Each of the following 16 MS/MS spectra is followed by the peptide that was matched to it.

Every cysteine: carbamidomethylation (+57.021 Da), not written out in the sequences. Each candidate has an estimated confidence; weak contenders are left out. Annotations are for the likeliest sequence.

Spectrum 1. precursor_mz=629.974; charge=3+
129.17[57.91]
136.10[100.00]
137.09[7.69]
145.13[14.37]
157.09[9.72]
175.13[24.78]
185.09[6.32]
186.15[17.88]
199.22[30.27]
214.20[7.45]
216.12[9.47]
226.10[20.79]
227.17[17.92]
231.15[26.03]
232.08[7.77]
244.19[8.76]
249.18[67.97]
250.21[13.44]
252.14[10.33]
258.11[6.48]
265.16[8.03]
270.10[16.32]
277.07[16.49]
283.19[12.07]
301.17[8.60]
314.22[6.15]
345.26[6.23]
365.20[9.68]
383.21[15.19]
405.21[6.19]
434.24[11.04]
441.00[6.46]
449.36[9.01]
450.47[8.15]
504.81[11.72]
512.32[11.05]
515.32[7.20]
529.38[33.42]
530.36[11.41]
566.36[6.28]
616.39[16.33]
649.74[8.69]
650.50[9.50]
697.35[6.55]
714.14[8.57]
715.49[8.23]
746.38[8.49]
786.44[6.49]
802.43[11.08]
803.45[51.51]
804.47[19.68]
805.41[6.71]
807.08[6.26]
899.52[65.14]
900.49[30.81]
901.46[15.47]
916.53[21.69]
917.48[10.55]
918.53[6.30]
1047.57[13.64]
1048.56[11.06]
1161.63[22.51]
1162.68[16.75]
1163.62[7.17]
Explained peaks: 175.13 y1 +R, 529.38 y4 +PQE, 265.16 y4(2+), 616.39 y5 +S, 715.49 y6 +V, 802.43 y7 +S, 899.52 y8 +P, 145.13 b2 +SG, 345.26 b7(2+), 157.09 y1-H2O, 512.32 y4-NH3, 697.35 y6-H2O, 214.20 b3-H2O, 301.17 b4-H2O, 786.44 b8-H2O, 530.36 y4 13C, 900.49 y8 13C
Best match: SGSSQELDGKPSVSPQER, confident, 99%

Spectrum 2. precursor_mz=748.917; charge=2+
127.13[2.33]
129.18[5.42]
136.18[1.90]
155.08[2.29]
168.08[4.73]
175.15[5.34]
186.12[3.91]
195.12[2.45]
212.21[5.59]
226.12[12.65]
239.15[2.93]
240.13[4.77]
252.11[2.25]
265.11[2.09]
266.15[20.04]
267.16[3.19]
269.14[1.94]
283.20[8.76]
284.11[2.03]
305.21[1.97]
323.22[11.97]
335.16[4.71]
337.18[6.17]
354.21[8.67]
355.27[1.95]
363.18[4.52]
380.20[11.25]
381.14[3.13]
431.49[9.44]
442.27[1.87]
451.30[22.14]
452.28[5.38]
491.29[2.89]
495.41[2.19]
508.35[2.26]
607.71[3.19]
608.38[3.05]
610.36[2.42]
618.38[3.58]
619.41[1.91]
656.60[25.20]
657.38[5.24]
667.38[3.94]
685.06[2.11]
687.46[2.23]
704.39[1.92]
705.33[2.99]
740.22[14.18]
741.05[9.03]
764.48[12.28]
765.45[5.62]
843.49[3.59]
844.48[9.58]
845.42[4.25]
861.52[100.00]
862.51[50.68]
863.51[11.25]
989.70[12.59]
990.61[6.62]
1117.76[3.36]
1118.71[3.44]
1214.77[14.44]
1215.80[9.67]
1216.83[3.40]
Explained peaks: 175.15 y1 +R, 442.27 y4 +GPI, 610.36 y6 +PA, 667.38 y7 +G, 764.48 y8 +P, 861.52 y9 +P, 431.49 y9(2+), 989.70 y10 +K, 1117.76 y11 +Q, 1214.77 y12 +P, 656.60 y13(2+) +P, 685.06 y14(2+) +G, 186.12 b2 +QG, 283.20 b3 +P, 380.20 b4 +P, 508.35 b5 +Q, 843.49 y9-H2O, 844.48 y9-NH3, 168.08 b2-H2O, 265.11 b3-H2O, 266.15 b3-NH3, 363.18 b4-NH3, 491.29 b5-NH3, 618.38 b6-H2O, 608.38 a6, 740.22 parent-H2O(2+), 381.14 b4 13C, 765.45 y8 13C, 845.42 y9-NH3 13C, 862.51 y9 13C, 990.61 y10 13C, 1215.80 y12 13C
Best match: QGPPQKPPGPAGPIR, confident, 99%

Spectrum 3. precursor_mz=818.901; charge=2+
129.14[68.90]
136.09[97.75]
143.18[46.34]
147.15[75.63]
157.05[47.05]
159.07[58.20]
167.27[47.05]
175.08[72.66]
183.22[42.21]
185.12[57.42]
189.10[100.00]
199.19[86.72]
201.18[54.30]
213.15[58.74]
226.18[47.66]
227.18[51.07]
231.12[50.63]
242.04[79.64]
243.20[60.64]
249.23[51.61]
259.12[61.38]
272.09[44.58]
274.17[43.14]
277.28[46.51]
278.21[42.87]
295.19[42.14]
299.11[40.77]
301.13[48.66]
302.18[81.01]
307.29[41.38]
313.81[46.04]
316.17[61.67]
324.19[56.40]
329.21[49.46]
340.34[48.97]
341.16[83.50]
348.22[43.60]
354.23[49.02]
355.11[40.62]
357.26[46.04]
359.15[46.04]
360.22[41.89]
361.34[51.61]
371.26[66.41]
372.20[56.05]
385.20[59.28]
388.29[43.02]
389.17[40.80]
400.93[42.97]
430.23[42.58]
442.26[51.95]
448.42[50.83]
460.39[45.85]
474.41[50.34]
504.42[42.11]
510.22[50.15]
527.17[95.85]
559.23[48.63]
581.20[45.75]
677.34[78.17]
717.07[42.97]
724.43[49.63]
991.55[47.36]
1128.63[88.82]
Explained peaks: 147.15 y1 +K, 448.42 y4 +AVM, 677.34 y6 +TQ, 189.10 b2 +MG, 302.18 b3 +I, 460.39 b5 +AS, 129.14 y1-H2O, 430.23 y4-H2O, 442.26 b5-H2O, 274.17 a3
Best match: MGIASIEEETQAVMK, confident, 98%

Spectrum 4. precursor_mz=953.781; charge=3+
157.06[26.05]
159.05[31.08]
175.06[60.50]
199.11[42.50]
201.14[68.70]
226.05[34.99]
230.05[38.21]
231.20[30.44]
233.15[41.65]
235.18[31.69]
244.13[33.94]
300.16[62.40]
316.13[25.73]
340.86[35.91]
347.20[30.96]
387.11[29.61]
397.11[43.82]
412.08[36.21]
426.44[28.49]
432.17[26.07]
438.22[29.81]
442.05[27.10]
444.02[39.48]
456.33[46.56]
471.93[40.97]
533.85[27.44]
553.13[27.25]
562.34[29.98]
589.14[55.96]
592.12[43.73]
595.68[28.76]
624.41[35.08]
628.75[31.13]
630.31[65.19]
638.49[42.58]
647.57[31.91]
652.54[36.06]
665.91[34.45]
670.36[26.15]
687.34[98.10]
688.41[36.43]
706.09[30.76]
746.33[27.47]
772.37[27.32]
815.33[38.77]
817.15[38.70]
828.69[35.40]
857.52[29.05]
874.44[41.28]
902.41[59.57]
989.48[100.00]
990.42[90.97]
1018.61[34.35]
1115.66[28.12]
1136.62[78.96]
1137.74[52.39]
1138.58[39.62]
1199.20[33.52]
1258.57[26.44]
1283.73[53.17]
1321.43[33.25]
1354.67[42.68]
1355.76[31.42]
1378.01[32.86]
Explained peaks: 175.06 y1 +R, 347.20 y3 +TA, 630.31 y6 +PGE, 687.34 y7 +G, 815.33 y8 +Q, 902.41 y9 +S, 989.48 y10 +S, 1136.62 y11 +F, 1283.73 y12 +F, 1354.67 y13 +A, 233.15 b2 +TM, 1115.66 b21(2+), 157.06 y1-H2O, 670.36 y7-NH3, 316.13 b3-H2O, 688.41 y7 13C, 1137.74 y11 13C, 1355.76 y13 13C
Best match: TMTQSLVALAEDNMAFFSSQGPGETAR, confident, 99%

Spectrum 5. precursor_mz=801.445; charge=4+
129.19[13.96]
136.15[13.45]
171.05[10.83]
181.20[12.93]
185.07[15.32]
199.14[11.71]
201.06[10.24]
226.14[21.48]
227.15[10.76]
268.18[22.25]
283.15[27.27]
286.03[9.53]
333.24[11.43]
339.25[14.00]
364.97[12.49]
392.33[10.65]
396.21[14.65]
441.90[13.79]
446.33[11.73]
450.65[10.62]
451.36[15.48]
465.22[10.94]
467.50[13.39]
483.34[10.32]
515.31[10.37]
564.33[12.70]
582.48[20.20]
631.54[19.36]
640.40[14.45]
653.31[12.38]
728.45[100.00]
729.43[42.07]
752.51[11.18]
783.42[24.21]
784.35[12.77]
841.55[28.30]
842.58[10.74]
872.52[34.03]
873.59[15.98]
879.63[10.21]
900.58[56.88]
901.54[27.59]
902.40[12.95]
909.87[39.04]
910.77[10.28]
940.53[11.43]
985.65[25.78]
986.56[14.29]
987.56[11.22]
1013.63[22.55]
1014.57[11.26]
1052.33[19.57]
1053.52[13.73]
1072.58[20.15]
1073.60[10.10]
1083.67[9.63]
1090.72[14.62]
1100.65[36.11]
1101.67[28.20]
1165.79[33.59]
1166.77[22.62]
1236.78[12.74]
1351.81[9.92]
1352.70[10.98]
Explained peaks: 333.24 y3 +SVK, 446.33 y4 +L, 631.54 y6 +GQ, 728.45 y7 +P, 364.97 y7(2+), 841.55 y8 +L, 940.53 y9 +V, 1165.79 y11 +PQ, 1236.78 y12 +A, 1351.81 y13 +D, 909.87 y18(2+), 1052.33 y21(2+) +PTS, 900.58 b8, 1013.63 b9 +I, 1100.65 b10 +S, 129.19 y1-H2O, 783.42 b7-H2O, 1083.67 b10-NH3, 872.52 a8, 985.65 a9, 729.43 y7 13C, 784.35 b7-H2O 13C, 842.58 y8 13C, 901.54 b8 13C, 1014.57 b9 13C, 1101.67 b10 13C, 1166.77 y11 13C
Best match: MERPSISVISPTSPGALKDAPQVLPGQLSVK, fairly confident, 90%

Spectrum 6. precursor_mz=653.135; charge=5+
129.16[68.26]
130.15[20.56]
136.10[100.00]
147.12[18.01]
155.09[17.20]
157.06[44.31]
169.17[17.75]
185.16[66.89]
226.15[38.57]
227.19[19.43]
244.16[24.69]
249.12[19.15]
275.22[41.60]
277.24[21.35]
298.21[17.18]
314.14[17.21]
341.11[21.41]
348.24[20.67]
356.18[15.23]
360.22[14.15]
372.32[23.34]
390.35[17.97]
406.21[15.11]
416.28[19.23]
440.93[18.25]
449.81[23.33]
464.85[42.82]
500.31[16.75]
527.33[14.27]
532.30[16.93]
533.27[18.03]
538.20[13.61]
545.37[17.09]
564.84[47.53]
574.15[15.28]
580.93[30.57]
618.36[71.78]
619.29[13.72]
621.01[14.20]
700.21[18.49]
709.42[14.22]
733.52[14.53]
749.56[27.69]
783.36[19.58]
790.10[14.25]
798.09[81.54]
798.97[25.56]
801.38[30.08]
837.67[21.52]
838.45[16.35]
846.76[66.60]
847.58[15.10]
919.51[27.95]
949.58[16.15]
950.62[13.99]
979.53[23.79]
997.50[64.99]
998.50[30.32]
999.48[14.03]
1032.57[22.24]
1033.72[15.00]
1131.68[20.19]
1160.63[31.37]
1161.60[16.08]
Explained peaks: 147.12 y1 +K, 275.22 y2 +K, 390.35 y3 +D, 949.58 y8, 621.01 y11(2+) +GPH, 749.56 y14(2+) +GAE, 798.09 y15(2+) +P, 846.76 y16(2+) +P, 564.84 y16(3+), 185.16 b2 +SP, 314.14 b3 +E, 700.21 b7, 801.38 b8 +T, 997.50 b10 +PV, 1160.63 b11 +Y, 580.93 b11(2+), 129.16 y1-H2O, 783.36 b8-H2O, 979.53 b10-H2O, 157.06 a2, 500.31 b5 or y4-H2O, 136.10 Imm-Y, 998.50 b10 13C, 1161.60 b11 13C
Best match: SPEEGAETPVYLALLPPGAEGPHGQFVQDKK, confident, 99%

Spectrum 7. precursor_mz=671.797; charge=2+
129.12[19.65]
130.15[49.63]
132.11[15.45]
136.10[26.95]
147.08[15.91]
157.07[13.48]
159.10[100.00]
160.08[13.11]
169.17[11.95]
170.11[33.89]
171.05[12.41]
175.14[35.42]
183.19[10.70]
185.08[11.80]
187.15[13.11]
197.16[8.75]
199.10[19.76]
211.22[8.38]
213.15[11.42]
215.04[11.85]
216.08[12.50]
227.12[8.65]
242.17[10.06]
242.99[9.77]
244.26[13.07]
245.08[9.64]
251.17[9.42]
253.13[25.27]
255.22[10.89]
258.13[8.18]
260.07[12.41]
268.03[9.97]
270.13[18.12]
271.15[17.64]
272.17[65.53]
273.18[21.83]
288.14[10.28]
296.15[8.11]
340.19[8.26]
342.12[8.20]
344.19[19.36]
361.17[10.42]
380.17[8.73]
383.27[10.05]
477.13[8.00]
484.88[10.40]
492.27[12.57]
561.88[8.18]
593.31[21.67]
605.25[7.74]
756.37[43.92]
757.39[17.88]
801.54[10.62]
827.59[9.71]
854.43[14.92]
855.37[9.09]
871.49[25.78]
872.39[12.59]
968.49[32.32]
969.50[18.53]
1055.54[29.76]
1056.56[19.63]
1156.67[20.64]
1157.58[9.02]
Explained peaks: 175.14 y1 +R, 361.17 y2 +W, 492.27 y3 +M, 593.31 y4 +T, 756.37 y5 +Y, 871.49 y6 +D, 968.49 y7 +P, 484.88 y7(2+), 1055.54 y8 +S, 1156.67 y9 +T, 288.14 b2 +WT, 157.07 y1-H2O, 344.19 y2-NH3, 854.43 y6-NH3, 270.13 b2-H2O, 136.10 Imm-Y, 757.39 y5 13C, 855.37 y6-NH3 13C, 872.39 y6 13C, 969.50 y7 13C, 1056.56 y8 13C, 1157.58 y9 13C
Best match: WTSPDYTMWR, confident, 99%

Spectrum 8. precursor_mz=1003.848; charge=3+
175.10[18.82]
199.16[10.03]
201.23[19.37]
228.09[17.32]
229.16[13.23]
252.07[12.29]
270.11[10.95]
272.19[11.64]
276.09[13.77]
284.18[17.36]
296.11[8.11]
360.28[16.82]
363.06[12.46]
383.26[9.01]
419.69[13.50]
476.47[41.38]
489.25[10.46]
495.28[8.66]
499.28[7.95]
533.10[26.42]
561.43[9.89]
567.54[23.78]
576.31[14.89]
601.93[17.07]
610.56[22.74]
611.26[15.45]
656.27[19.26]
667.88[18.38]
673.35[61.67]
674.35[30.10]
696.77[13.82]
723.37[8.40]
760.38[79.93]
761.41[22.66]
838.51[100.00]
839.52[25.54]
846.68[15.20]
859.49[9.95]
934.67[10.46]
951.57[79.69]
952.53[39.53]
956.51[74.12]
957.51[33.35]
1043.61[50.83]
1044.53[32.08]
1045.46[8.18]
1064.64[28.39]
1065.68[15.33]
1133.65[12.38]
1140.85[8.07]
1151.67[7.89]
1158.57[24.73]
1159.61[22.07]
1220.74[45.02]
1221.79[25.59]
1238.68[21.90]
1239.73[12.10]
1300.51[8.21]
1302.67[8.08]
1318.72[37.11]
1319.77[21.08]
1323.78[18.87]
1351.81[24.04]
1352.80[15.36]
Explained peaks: 175.10 y1 +R, 360.28 y3 +AN, 489.25 y4 +E, 576.31 y5 +S, 673.35 y6 +P, 760.38 y7 +S, 859.49 y8 +V, 956.51 y9 +P, 1043.61 y10 +S, 1158.57 y11 +D, 1318.72 y12 +C, 495.28 b4, 723.37 b6 +DL, 838.51 b7 +D, 419.69 b7(2+), 951.57 b8 +I, 476.47 b8(2+), 1064.64 b9 +L, 533.10 b9(2+), 1151.67 b10 +S, 1238.68 b11 +S, 1351.81 b12 +L, 846.68 b15(2+) +INL, 272.19 y2-NH3, 1133.65 b10-H2O, 1220.74 b11-H2O, 1323.78 a12, 674.35 y6 13C, 761.41 y7 13C, 839.52 b7 13C, 952.53 b8 13C, 957.51 y9 13C, 1044.53 y10 13C, 1065.68 b9 13C, 1159.61 y11 13C, 1221.79 b11-H2O 13C, 1239.73 b11 13C, 1319.77 y12 13C, 1352.80 b12 13C
Best match: RPQLDLDILSSLINLCDSPVSPSEANR, confident, 99%

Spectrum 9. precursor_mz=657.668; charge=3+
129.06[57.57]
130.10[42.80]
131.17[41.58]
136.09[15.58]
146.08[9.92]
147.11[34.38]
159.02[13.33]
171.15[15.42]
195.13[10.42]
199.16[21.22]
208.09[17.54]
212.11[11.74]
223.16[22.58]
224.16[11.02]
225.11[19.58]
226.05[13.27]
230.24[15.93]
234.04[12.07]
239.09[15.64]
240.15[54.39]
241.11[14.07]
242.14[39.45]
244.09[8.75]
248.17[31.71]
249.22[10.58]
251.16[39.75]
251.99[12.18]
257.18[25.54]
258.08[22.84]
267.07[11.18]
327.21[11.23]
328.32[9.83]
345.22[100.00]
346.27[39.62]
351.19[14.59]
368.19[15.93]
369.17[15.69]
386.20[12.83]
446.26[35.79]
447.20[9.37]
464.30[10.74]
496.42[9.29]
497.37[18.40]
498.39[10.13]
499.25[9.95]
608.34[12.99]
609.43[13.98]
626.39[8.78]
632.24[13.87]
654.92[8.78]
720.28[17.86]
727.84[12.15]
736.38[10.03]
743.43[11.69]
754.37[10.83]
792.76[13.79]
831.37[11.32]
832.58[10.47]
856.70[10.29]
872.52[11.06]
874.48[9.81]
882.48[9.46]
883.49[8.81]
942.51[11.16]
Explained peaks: 147.11 y1 +K, 248.17 y2 +T, 345.22 y3 +P, 446.26 y4 +T, 632.24 y5 +W, 831.37 y7 +AQ, 242.14 b2 +IQ, 129.06 y1-H2O, 327.21 y3-H2O, 942.51 y8-NH3, 225.11 b2-NH3, 754.37 b12-H2O(2+), 159.02 Imm-W, 447.20 y4 13C
Best match: IQQQEQKEQAQWTPTK, confident, 99%

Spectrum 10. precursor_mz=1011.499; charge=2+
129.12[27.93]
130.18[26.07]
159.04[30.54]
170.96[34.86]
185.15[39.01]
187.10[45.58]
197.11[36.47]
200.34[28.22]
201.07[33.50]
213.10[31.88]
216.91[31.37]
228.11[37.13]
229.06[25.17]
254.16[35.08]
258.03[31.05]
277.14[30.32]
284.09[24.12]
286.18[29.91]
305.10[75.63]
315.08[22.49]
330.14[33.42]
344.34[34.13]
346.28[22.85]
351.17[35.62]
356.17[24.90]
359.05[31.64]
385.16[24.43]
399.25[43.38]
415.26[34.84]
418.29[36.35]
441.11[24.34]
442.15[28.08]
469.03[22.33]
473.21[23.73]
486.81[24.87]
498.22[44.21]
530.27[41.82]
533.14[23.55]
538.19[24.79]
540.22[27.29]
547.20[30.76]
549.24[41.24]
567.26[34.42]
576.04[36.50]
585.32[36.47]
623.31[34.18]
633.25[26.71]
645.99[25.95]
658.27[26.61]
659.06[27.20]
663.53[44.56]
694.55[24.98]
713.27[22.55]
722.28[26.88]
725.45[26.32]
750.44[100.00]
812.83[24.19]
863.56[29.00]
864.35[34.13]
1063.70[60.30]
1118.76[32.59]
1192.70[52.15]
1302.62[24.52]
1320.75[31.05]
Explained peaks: 305.10 y3 +TGK, 418.29 y4 +I, 663.53 y7 +SSA, 750.44 y8 +S, 863.56 y9 +L, 1063.70 y11 +AE, 1192.70 y12 +E, 1320.75 y13 +Q, 187.10 b2 +EG, 415.26 b4 +LD, 129.12 y1-H2O, 1302.62 y13-H2O, 498.22 b5-H2O, 585.32 b6-H2O, 159.04 a2
Best match: EGLDTSVQEAELSSSAITGK, confident, 99%

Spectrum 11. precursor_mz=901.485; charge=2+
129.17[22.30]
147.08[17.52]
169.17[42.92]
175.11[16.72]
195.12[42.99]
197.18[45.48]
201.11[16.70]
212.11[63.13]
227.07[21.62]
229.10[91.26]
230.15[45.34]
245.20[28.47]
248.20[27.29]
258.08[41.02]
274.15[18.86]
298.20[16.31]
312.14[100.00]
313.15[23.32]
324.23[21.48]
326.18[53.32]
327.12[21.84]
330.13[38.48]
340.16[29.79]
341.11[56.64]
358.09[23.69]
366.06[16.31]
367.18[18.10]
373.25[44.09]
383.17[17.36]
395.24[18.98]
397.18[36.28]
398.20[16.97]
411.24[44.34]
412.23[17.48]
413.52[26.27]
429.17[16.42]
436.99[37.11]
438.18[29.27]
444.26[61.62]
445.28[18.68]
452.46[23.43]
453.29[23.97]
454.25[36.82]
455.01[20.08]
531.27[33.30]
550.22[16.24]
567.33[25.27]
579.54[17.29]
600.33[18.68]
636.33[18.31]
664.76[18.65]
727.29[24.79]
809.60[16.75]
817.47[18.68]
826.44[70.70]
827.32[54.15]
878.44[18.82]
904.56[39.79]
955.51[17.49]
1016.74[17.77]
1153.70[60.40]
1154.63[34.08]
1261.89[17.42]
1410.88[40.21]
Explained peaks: 147.08 y1 +K, 248.20 y2 +T, 444.26 y4 +PV, 531.27 y5 +S, 452.46 y8(2+) +PFK, 1016.74 y9 +L, 229.10 b2 +NN, 330.13 b3 +T, 429.17 b4 +V, 636.33 b11(2+), 129.17 y1-H2O, 212.11 b2-NH3, 312.14 b3-H2O, 411.24 b4-H2O, 201.11 a2, 445.28 y4 13C
Best match: NNTVIDELPFKSPVTK, confident, 99%

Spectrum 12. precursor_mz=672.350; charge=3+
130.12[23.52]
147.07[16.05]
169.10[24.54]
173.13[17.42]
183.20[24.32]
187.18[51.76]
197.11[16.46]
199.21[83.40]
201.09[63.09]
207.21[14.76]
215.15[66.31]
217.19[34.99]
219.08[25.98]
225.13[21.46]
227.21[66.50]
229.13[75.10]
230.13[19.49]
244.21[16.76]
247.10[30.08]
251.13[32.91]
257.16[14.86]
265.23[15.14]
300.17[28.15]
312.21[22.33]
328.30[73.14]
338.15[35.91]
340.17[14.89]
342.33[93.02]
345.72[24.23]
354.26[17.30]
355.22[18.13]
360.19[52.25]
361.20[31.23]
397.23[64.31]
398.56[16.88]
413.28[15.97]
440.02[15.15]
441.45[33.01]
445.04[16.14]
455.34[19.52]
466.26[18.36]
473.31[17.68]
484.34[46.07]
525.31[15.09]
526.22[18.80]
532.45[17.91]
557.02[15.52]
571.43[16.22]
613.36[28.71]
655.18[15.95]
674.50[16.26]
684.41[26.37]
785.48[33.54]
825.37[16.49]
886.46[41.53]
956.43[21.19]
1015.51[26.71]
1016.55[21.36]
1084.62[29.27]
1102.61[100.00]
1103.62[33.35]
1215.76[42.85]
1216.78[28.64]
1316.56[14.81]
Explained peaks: 147.07 y1 +K, 397.23 y3 +HL, 199.21 y3(2+), 484.34 y4 +S, 613.36 y5 +E, 684.41 y6 +A, 785.48 y7 +T, 886.46 y8 +T, 1015.51 y9 +E, 1102.61 y10 +S, 1215.76 y11 +L, 215.15 b2 +VD, 328.30 b3 +I, 441.45 b4 +L, 130.12 y1-NH3, 466.26 y4-H2O, 1084.62 y10-H2O, 197.11 b2-H2O, 187.18 a2, 300.17 a3, 413.28 a4, 1016.55 y9 13C, 1103.62 y10 13C, 1216.78 y11 13C
Best match: VDILLDMLSETTAESHLK, confident, 99%

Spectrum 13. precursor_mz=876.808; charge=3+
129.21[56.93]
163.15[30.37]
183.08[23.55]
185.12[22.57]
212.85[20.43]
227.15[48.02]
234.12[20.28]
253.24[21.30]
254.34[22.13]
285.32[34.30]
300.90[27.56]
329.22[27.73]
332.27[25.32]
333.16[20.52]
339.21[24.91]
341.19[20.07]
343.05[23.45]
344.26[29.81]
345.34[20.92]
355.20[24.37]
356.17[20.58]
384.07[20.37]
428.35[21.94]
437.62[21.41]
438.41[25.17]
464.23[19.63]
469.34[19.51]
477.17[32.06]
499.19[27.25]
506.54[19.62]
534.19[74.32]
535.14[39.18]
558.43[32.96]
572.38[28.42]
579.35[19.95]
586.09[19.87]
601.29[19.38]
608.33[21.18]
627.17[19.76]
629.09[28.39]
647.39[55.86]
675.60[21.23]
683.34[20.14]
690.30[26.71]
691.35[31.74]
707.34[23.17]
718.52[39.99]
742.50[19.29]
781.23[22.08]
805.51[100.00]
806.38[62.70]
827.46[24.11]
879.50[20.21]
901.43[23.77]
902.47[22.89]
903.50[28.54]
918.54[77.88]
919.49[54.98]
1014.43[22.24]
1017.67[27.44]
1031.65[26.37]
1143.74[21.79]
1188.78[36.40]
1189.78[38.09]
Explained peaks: 234.12 y2 +SK, 477.17 y4 +DQ, 534.19 y5 +G, 647.39 y6 +L, 718.52 y7 +A, 805.51 y8 +S, 918.54 y9 +I, 1017.67 y10 +V, 1188.78 y12 +GN, 329.22 b3 +AKE, 499.19 b5 +GI, 1143.74 b11, 572.38 b11(2+), 629.09 b12(2+) +L, 129.21 y1-H2O, 344.26 y3-H2O, 901.43 y9-NH3, 183.08 b2-NH3, 806.38 y8 13C, 919.49 y9 13C
Best match: AKEGISINCGLLALGNVISALGDQSK, confident, 99%

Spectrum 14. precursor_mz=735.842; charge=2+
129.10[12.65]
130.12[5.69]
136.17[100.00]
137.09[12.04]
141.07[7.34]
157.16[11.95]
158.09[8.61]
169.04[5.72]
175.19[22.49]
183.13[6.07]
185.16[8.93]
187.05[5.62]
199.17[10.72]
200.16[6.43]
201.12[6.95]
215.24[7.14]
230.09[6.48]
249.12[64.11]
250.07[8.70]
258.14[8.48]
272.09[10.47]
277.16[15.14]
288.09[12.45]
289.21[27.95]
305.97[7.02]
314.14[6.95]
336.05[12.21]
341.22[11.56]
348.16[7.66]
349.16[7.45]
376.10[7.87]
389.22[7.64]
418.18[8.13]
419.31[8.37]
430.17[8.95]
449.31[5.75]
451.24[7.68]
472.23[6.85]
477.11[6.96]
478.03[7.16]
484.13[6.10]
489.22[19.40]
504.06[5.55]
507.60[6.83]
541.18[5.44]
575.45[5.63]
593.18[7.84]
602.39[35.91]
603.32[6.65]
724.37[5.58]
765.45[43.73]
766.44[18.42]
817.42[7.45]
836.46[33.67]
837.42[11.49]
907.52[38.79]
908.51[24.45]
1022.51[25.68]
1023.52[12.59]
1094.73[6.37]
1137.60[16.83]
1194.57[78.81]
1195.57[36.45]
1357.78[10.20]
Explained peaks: 175.19 y1 +R, 289.21 y3 +GG, 418.18 y4 +E, 489.22 y5 +A, 602.39 y6 +L, 765.45 y7 +Y, 836.46 y8 +A, 907.52 y9 +A, 1022.51 y10 +D, 1137.60 y11 +D, 1194.57 y12 +G, 1357.78 y13 +Y, 277.16 b2 +LY, 449.31 b4 +GD, 157.16 y1-H2O, 215.24 y2-NH3, 272.09 y3-NH3, 472.23 y5-NH3, 249.12 a2, 136.17 Imm-Y, 603.32 y6 13C, 766.44 y7 13C, 837.42 y8 13C, 908.51 y9 13C, 1023.52 y10 13C, 1195.57 y12 13C
Best match: LYGDDAAYLAEGGR, fairly confident, 90%

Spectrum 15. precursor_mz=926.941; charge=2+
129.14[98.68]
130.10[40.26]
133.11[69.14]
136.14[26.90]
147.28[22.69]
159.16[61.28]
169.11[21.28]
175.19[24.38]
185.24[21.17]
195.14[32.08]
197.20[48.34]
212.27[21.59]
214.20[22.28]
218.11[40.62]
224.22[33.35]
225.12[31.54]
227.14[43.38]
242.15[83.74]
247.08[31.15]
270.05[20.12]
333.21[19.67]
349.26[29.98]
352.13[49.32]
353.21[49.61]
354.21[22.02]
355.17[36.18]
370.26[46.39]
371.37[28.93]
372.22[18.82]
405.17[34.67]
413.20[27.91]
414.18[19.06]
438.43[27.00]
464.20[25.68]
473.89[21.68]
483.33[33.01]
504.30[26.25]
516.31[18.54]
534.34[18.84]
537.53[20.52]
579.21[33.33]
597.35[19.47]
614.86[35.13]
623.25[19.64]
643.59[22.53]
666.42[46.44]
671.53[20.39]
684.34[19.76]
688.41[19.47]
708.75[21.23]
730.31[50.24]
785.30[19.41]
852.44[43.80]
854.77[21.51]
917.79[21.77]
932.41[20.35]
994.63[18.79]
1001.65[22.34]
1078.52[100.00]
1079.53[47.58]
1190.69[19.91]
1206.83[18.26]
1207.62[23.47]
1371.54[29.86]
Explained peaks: 147.28 y1 +K, 218.11 y2 +A, 349.26 y3 +M, 464.20 y4 +D, 579.21 y5 +D, 666.42 y6 +S, 852.44 y7 +W, 1078.52 y9 +PE, 1207.62 y10 +E, 242.15 b2 +KL, 370.26 b3 +Q, 483.33 b4 +L, 1001.65 b8, 129.14 y1-H2O, 224.22 b2-H2O, 353.21 b3-NH3, 214.20 a2, 917.79 parent-H2O(2+), 136.14 Imm-Y, 159.16 Imm-W, 1079.53 y9 13C
Best match: KLQLYEPEWSDDMAK, confident, 99%

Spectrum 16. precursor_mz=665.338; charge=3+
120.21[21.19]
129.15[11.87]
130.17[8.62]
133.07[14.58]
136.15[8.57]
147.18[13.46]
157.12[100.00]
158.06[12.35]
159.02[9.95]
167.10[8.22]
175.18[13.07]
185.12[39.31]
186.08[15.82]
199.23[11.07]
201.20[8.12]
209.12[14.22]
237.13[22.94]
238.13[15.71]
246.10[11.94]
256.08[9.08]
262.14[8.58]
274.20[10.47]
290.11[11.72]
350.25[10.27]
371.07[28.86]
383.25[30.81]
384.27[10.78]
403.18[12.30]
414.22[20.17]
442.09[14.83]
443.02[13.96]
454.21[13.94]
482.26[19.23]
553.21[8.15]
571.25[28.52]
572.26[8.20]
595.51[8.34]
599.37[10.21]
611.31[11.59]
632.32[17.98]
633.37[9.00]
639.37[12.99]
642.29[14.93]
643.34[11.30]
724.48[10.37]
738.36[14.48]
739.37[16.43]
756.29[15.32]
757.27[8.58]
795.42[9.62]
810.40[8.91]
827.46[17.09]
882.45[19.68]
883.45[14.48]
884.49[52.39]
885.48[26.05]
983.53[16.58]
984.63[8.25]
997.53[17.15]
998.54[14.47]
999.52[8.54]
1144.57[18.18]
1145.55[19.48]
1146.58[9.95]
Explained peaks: 147.18 y1 +K, 246.10 y2 +V, 383.25 y3 +H, 482.26 y4 +V, 595.51 y5 +I, 724.48 y6 +E, 884.49 y7 +C, 983.53 y8 +V, 185.12 b2 +AL, 129.15 y1-H2O, 167.10 b2-H2O, 157.12 a2, 384.27 y3 13C, 885.48 y7 13C, 984.63 y8 13C
Best match: ALPSADAEANAVCEIVHVK, confident, 99%

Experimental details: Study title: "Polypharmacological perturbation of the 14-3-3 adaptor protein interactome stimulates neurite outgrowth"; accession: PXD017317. The biological source of the sample is Rattus norvegicus. The protease here was trypsin. Measurements were performed with Orbitrap Fusion as the instrument. The fragment scans are low resolution (about ±0.5 m/z).